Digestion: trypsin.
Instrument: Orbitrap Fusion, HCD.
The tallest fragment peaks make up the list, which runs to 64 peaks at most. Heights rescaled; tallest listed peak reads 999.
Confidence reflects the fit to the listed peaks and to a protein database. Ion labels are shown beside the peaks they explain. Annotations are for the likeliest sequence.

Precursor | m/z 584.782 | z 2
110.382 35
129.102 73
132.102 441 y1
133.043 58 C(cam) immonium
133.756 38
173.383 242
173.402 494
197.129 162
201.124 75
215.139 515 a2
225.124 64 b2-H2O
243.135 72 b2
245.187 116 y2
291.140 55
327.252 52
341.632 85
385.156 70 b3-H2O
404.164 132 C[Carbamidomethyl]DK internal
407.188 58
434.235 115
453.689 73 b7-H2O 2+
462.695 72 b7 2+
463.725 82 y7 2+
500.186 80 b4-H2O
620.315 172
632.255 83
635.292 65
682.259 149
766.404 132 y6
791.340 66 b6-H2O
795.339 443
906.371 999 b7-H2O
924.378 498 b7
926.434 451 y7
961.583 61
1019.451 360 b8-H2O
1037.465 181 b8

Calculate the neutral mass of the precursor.
1167.549 Da, found by subtracting 1.00728 from the m/z and multiplying the difference by 2.

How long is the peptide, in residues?
A total of 9 residues.

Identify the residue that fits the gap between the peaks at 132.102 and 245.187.
Observed 113.085, residue mass 113.084, matched to leucine or isoleucine (L/I).

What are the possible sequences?
EIC[Carbamidomethyl]DKYDIL (very high)

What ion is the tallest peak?
The ion at m/z 906.371 is b7-H2O, corresponding to the first 7 residues (EICDKYD), charge 1+ after loss of water.

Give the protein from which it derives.
L-lysine--8-amino-7-oxononanoate transaminase (bioK1, A0A0D8FYE0), residues 242 to 250.

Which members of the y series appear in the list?
y1, y2, y6 and y7.

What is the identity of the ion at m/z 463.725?
m/z: 463.725 | Ion: y7 2+ | Description: the last 7 residues (CDKYDIL), charge 2+